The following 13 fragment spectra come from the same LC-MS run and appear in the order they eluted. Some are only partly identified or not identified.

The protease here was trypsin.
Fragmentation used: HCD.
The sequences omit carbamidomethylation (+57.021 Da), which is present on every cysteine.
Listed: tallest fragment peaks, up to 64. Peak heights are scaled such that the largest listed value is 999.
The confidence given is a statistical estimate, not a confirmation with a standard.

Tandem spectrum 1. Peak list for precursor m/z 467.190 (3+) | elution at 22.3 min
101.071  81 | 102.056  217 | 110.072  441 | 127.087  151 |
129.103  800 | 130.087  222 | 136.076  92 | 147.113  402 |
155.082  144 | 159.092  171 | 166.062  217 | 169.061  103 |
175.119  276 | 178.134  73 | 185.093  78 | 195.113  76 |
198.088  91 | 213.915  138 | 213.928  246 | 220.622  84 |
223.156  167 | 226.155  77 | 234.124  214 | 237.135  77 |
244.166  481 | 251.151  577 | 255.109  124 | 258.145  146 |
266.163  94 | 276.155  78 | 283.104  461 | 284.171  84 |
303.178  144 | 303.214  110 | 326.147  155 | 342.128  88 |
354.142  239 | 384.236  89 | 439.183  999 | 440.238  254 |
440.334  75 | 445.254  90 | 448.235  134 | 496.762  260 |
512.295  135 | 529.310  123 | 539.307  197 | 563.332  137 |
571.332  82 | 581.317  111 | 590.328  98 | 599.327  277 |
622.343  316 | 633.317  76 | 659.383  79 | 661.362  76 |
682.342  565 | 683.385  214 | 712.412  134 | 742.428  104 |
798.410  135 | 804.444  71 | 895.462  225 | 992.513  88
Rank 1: unassigned
A peptide near this m/z would explain some peaks: RQVQSLM[Oxidation]VHQR (3+, m/z 466.59): 175.12 -> y1, 303.18 -> y2, 384.24 -> b3, 440.24 -> y3, 512.30 -> b4, 539.31 -> y4, 599.33 -> b5, 712.41 -> b6

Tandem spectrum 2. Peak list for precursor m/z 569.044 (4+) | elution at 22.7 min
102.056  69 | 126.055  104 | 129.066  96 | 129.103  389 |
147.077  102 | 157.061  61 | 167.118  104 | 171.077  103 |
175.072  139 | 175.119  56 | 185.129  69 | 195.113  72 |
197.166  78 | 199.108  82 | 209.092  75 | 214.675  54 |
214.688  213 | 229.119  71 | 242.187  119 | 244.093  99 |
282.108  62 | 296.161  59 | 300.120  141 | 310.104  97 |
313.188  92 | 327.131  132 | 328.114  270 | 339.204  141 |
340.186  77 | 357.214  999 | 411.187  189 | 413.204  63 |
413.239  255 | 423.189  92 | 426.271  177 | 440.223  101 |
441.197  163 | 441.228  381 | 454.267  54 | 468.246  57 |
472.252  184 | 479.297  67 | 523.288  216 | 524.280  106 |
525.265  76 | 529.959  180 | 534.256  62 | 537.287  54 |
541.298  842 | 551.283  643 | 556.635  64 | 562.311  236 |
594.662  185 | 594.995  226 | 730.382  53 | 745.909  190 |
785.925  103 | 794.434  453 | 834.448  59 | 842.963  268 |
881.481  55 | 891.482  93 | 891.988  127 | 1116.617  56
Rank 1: SSSTEPPPPVRQEPSPKPNNK, high, 90%
Bond coverage: 7 of 20
Source protein: Cleavage and polyadenylation specificity factor subunit 7 (CPSF7, Q8N684)
Residues whose order the peaks leave open: S3-E5, P9-E13, P14-K17, P18-K21
Fragment annotation: 794.43 -> y14(2+), 129.10 -> y1-H2O, 842.96 -> y15(2+), 562.31 -> y15(3+), 595.00 -> y16(3+) M+1, 745.91 -> y13(2+), 411.19 -> int. EPSP, 594.66 -> y16(3+), 472.25 -> y4, 529.96 -> y14(3+), 175.07 -> b2, 891.99 -> y16(2+) M+1, 785.93 -> y14-NH3(2+), 147.08 -> a2, 244.09 -> b3-H2O, 891.48 -> y16(2+), 313.19 -> int. SPK, 102.06 -> Imm-E, 157.06 -> b2-H2O, 834.45 -> y15-NH3(2+), 881.48 -> y8

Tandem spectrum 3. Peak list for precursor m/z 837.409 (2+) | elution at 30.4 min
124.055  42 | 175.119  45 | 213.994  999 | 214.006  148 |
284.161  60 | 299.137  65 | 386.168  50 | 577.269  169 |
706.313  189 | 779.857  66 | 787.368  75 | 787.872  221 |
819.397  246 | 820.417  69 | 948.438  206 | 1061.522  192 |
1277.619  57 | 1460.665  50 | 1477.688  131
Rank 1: VPSNSQLEIEGNSSGR, very high, 99%
Bond coverage: 9 of 15
Source protein: SWI/SNF-related matrix-associated actin-dependent regulator of chromatin subfamily A member 2 (SMARCA2, P51531)
Residues whose order the peaks leave open: N4-Q6, G11-G15
Fragment annotation: 819.40 -> y8, 787.87 -> y15(2+), 948.44 -> y9, 1061.52 -> y10, 706.31 -> y7, 577.27 -> y6, 1477.69 -> y14, 299.14 -> int. PSN, 284.16 -> b3, 386.17 -> int. PSNS, 1460.67 -> y14-NH3, 175.12 -> y1

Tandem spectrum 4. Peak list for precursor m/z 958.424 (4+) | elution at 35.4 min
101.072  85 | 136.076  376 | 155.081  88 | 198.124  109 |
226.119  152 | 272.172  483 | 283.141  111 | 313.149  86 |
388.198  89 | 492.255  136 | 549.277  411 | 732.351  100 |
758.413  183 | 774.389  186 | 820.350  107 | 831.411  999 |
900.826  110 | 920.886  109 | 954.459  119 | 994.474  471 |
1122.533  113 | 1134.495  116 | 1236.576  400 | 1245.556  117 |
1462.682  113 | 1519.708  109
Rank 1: QPSGGQIHTGMGSYQQNSM[Oxidation]GSYGPQGGQYGPQGGYPR, low, 50% / QPSGGQIHTGM[Oxidation]GSYQQNSMGSYGPQGGQYGPQGGYPR, low, 40%
Too few site-determining ions to place the modification firmly.
Source protein: AT-rich interactive domain-containing protein 1A (ARID1A, O14497)
Fragment annotation (best match): 831.41 -> y8, 272.17 -> y2, 994.47 -> y9, 549.28 -> y5, 1236.58 -> y12, 136.08 -> Imm-Y, 774.39 -> y7, 226.12 -> b2, 492.26 -> y4, 1134.50 -> b12-NH3, 1122.53 -> y10, 283.14 -> int. GPQ, 198.12 -> a2, 155.08 -> int. GP, 313.15 -> b3, 101.07 -> a1

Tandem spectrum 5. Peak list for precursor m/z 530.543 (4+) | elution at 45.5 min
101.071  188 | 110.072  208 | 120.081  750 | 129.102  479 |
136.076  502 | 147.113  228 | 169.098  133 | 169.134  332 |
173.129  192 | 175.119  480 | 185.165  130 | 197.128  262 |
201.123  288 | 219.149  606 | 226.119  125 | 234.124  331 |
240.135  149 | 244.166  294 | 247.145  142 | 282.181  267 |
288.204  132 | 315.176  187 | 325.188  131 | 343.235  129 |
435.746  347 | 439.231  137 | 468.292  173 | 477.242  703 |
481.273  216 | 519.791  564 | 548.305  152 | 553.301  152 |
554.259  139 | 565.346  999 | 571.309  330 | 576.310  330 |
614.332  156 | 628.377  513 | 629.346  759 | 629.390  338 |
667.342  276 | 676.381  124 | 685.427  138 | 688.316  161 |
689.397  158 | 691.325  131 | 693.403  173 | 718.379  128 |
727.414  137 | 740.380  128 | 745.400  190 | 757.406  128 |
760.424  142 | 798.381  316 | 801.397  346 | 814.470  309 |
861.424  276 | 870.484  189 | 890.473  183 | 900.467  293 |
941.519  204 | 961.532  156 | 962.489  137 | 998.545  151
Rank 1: AGPPVPASHIAPAPVQPPM[Oxidation]IR, high, 90%
Bond coverage: 7 of 20
Source protein: AT-rich interactive domain-containing protein 1A (ARID1A, O14497)
Residues whose order the peaks leave open: A1-P3, P4-A11, A13-V15, P17-M19
Fragment annotation: 565.35 -> y5-CH4SO, 629.35 -> y5, 175.12 -> y1, 110.07 -> Imm-H, 101.07 -> a2, 315.18 -> y5(2+), 693.40 -> y6-CH4SO, 468.29 -> y4-CH4SO, 548.31 -> b12(2+), 998.55 -> b11, 288.20 -> y2, 757.41 -> y6, 740.38 -> y6-NH3, 226.12 -> b3

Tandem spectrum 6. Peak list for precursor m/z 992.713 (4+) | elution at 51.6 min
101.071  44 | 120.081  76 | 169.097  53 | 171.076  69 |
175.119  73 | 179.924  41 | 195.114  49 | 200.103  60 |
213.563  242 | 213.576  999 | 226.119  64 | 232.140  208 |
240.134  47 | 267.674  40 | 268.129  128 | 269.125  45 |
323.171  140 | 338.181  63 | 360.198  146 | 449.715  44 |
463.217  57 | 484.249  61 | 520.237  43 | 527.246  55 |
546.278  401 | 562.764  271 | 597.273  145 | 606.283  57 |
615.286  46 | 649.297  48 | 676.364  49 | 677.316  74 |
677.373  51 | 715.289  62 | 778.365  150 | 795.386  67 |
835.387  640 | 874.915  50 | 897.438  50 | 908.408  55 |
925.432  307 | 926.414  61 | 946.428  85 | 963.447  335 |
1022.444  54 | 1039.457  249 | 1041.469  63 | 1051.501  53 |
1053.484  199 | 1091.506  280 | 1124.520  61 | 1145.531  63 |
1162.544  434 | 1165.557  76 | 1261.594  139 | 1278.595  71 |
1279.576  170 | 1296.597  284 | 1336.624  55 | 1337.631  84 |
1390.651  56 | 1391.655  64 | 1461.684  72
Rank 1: VSAPPGTNAQQNMPPQM[Oxidation]MGGPIQASAEVAQQGTMWQGR, low, 45% / VSAPPGTNAQQNMPPQMM[Oxidation]GGPIQASAEVAQQGTMWQGR, low, 45%
Too few site-determining ions to place the modification firmly.
Source protein: AT-rich interactive domain-containing protein 1A (ARID1A, O14497)
Fragment annotation (best match): 835.39 -> y7, 1162.54 -> y10, 546.28 -> y4, 963.45 -> y8, 1296.60 -> b13, 1091.51 -> y9, 232.14 -> y2, 1279.58 -> b13-NH3, 778.37 -> y6, 360.20 -> y3, 323.17 -> int. PPQ, 1261.59 -> y11, 946.43 -> y8-NH3, 1165.56 -> b12, 677.32 -> y5, 175.12 -> y1, 1461.68 -> y13, 1278.60 -> b13-H2O, 795.39 -> b9, 1391.66 -> y12 M+1, 226.12 -> int. PQ, 200.10 -> int. AQ, 1390.65 -> y12, 1336.62 -> y25(2+), 169.10 -> b2-H2O, 1051.50 -> b11, 195.11 -> int. PP, 240.13 -> b3-H2O, 101.07 -> Imm-Q

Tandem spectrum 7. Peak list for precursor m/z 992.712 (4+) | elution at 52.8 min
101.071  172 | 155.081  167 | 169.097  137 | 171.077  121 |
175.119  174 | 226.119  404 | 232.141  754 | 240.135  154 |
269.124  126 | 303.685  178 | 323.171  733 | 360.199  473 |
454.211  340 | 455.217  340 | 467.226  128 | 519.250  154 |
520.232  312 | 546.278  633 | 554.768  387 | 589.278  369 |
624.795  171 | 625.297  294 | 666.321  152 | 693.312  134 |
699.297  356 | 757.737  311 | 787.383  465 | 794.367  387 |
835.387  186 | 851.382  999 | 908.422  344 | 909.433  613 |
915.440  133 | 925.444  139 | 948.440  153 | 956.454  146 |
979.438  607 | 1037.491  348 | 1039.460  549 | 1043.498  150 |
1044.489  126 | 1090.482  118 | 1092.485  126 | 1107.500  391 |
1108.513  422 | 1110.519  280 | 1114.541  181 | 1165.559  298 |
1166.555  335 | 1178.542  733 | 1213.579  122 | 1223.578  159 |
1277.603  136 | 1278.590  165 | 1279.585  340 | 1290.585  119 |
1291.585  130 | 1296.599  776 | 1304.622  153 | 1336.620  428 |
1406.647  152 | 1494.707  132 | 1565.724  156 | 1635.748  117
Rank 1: VSAPPGTNAQQNMPPQMMGGPIQASAEVAQQGTM[Oxidation]WQGR, high, 90%
Bond coverage: 15 of 37
Source protein: AT-rich interactive domain-containing protein 1A (ARID1A, O14497)
Residues whose order the peaks leave open: V1-N12, P14-Q23, A24-A26
Fragment annotation: 851.38 -> y7, 1296.60 -> b13, 232.14 -> y2, 323.17 -> int. PPQ, 1178.54 -> y10, 546.28 -> y4, 979.44 -> y8, 360.20 -> y3, 787.38 -> y7-CH4SO, 1336.62 -> y25(2+), 226.12 -> int. PQ, 1107.50 -> y9, 794.37 -> y6, 454.21 -> int. MPPQ, 1166.56 -> b12 M+1, 1165.56 -> b12, 1114.54 -> y10-CH4SO, 175.12 -> y1, 101.07 -> Imm-Q, 155.08 -> int. PG, 1278.59 -> b13-H2O, 240.14 -> b3-H2O, 1304.62 -> y25-CH4SO(2+), 1406.65 -> y12, 1043.50 -> y9-CH4SO, 169.10 -> b2-H2O, 1277.60 -> y11, 693.31 -> y5, 915.44 -> y8-CH4SO, 467.23 -> int. PPGTN, 1090.48 -> y9-NH3, 1635.75 -> y15

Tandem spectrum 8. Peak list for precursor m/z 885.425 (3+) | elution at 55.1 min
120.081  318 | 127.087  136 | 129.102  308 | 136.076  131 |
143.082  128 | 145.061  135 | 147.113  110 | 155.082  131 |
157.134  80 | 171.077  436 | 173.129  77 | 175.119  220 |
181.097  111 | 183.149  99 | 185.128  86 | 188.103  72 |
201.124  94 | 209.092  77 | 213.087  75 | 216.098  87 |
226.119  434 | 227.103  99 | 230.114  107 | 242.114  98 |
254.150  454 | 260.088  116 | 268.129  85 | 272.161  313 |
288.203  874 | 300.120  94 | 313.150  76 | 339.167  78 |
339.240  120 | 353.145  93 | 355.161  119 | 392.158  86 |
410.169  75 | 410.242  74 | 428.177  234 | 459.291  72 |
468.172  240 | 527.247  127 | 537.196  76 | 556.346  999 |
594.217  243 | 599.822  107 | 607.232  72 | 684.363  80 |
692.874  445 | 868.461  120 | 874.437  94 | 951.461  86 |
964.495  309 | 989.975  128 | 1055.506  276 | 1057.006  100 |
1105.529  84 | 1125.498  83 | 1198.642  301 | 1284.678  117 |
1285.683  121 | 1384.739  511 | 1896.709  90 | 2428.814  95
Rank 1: no reliable match

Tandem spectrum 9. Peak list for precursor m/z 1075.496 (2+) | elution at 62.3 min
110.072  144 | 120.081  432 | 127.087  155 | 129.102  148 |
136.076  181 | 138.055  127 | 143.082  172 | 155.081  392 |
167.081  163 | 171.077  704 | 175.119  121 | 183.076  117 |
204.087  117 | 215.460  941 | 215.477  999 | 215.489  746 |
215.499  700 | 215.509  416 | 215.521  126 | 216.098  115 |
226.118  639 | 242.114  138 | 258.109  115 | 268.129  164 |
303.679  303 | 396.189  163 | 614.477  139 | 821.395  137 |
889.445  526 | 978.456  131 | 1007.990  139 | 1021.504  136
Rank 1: no peptide assigned

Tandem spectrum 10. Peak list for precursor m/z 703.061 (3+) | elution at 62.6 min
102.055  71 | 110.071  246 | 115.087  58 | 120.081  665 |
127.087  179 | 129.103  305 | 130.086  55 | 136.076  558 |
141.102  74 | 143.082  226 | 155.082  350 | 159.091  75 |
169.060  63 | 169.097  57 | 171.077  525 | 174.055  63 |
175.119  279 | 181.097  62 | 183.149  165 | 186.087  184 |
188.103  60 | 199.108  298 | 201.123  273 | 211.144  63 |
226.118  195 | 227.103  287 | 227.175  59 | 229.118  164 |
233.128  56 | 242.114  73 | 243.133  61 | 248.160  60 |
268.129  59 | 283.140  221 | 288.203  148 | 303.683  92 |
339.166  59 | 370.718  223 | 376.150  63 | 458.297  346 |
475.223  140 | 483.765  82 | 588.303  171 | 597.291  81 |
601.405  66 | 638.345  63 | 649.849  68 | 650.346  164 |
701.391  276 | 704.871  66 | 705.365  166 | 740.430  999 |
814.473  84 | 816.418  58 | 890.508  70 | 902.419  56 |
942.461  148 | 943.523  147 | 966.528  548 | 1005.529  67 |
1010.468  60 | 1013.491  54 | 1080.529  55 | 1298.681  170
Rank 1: ILIM[Oxidation]DVIEVVPEPGQPLTK, high, 90%
Bond coverage: 8 of 18
Source protein: Cleavage and polyadenylation specificity factor subunit 1 (CPSF1, Q10570)
Residues whose order the peaks leave open: I3-V6, P11-E12, P13-Q15, P16-L17, T18-K19
Fragment annotation: 740.43 -> y7, 966.53 -> y9, 458.30 -> y4, 129.10 -> y1-H2O, 701.39 -> b6, 370.72 -> y7(2+), 283.14 -> int. PGQ, 943.52 -> b8, 475.22 -> int. IM[Oxidation]DV, 814.47 -> b7, 483.77 -> y9(2+), 102.06 -> Imm-E, 638.35 -> y12-H2O(2+), 248.16 -> y2, 227.18 -> b2, 130.09 -> y1-NH3

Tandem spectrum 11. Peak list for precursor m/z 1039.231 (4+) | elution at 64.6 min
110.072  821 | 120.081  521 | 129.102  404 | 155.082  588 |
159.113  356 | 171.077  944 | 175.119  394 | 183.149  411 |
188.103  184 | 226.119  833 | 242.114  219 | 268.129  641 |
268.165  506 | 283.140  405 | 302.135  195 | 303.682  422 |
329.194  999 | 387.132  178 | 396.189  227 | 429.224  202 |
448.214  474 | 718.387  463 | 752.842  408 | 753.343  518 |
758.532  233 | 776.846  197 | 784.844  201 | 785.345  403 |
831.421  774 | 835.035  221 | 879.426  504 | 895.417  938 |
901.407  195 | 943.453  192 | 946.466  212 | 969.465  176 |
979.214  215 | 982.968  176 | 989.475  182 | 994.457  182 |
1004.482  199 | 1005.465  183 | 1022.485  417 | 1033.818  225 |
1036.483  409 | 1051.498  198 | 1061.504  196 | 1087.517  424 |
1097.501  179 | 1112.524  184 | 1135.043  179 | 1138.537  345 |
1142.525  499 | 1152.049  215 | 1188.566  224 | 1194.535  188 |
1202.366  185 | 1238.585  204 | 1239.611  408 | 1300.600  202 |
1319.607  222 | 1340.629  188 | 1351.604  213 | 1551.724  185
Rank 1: no confident match

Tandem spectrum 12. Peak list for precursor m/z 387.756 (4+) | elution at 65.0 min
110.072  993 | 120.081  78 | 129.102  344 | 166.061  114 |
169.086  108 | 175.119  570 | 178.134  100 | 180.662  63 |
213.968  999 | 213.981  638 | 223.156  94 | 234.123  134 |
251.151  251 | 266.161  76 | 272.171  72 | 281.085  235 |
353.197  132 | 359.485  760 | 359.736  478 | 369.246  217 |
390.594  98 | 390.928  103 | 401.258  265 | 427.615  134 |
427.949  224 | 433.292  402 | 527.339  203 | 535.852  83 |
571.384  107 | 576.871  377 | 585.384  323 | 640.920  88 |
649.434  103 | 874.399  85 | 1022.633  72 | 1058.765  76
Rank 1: LHKVLRPFLLRR, high, 90%
Bond coverage: 6 of 11
Residues whose order the peaks leave open: L5-R6, P7-R11
Fragment annotation: 110.07 -> Imm-H, 359.49 -> y11(4+), 175.12 -> y1, 359.74 -> y11(4+) M+1, 433.29 -> y10(3+), 576.87 -> y9-NH3(2+), 585.38 -> y9(2+), 401.26 -> y6(2+), 251.15 -> b2, 527.34 -> y8-NH3(2+), 649.43 -> y10(2+), 390.93 -> y9(3+) M+1, 390.59 -> y9(3+), 223.16 -> a2, 640.92 -> y10-NH3(2+), 535.85 -> y8(2+), 120.08 -> Imm-F, 266.16 -> int. HK

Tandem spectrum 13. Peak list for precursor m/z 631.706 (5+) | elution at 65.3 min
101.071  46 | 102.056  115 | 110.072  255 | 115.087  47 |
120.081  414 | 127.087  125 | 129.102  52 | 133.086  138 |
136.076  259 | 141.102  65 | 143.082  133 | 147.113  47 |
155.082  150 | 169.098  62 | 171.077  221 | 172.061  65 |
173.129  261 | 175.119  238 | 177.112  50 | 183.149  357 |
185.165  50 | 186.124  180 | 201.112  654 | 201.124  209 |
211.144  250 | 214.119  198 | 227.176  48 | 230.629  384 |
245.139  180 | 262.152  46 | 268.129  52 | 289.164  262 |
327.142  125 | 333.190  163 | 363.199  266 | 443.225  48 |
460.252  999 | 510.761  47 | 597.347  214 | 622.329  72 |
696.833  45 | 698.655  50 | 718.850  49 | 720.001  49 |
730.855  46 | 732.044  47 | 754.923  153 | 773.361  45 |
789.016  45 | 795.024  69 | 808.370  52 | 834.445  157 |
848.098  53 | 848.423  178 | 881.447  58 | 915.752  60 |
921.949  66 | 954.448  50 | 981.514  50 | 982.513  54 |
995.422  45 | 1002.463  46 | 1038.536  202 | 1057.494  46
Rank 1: ISPLFGHLDM[Oxidation]HSGAQSGPMHGFGFGLPTSR, low, 55% / ISPLFGHLDMHSGAQSGPM[Oxidation]HGFGFGLPTSR, very low, 35%
Too few site-determining ions to place the modification firmly.
Source protein: Branched-chain alpha-ketoacid dehydrogenase kinase (BCKDK, O14874)
Fragment annotation (best match): 460.25 -> y4, 120.08 -> Imm-F, 230.63 -> y4(2+), 183.15 -> int. PL-CO, 363.20 -> y3, 173.13 -> a2, 110.07 -> Imm-H, 211.14 -> int. PL, 175.12 -> y1, 201.12 -> b2, 1038.54 -> y10, 834.45 -> y8, 155.08 -> int. GP, 127.09 -> int. GP-CO, 982.51 -> y9 M+1, 981.51 -> y9, 443.23 -> y4-NH3, 510.76 -> y10-H2O(2+), 730.86 -> y14(2+), 101.07 -> Imm-Q, 262.15 -> y2